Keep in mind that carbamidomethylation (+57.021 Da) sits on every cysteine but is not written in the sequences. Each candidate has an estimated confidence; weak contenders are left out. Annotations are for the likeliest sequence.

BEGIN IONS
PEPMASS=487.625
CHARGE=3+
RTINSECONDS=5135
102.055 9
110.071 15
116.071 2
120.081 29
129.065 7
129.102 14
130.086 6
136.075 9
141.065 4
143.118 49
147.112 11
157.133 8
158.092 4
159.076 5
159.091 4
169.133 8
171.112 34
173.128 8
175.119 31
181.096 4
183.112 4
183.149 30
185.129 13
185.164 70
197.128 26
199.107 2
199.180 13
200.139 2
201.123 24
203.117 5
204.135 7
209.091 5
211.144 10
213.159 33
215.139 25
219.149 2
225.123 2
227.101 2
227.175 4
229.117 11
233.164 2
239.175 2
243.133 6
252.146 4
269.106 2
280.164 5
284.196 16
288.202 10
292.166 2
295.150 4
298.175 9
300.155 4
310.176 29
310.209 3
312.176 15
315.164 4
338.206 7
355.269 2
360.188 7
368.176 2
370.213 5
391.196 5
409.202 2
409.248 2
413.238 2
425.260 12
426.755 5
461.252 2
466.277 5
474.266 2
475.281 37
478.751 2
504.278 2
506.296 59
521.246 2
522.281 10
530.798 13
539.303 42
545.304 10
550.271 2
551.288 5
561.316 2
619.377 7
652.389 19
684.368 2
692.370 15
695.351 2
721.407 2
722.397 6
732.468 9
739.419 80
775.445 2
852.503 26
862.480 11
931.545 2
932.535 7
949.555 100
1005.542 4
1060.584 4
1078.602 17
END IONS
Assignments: 175.12 is y1 +R | 312.18 is y2 +H | 425.26 is y3 +L | 539.30 is y4 +N | 652.39 is y5 +I | 739.42 is y6 +S | 370.21 is y6^2 | 852.50 is y7 +L | 426.76 is y7^2 | 949.56 is y8 +P | 475.28 is y8^2 | 1078.60 is y9 +E | 213.16 is b2 +VL | 284.20 is b3 +A | 158.09 is y1-NH3 | 295.15 is y2-NH3 | 522.28 is y4-NH3 | 721.41 is y6-H2O | 722.40 is y6-NH3 | 931.55 is y8-H2O | 932.54 is y8-NH3 | 466.28 is y8-H2O^2 | 1060.58 is y9-H2O | 530.80 is y9-H2O^2 | 185.16 is a2 | 143.12 is internal-AV-CO | 157.13 is internal-LA-CO | 171.11 is internal-AV | 173.13 is internal-LS-CO | 183.11 is internal-LS-H2O | 183.15 is internal-PL-CO | 185.13 is internal-LA | 199.11 is internal-EP-CO | 201.12 is internal-LS | 209.09 is internal-EP-H2O | 211.14 is internal-PL | 227.10 is internal-EP | 229.12 is internal-VE | 280.16 is internal-PLS-H2O | 298.18 is internal-PLS | 300.16 is internal-AVE | 315.16 is internal-SIN | 413.24 is internal-LAVE | 102.06 is imm. E | 110.07 is imm. H
Peptide call: VLAVEPLSINLHR
P(correct): 0.99
Modified residues: none; Formula: C66H113N19O18; Measured neutral mass: 1459.853 Da

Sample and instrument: Biological source: Mytilus edulis. Recorded for this sample: material: digestive gland mitochondria; extract: phosphoprotein enrichment; treatment: hypoxia-reoxygenation (10 min anoxia, 15 min reoxygenation). The protease here was trypsin. Run on Q Exactive.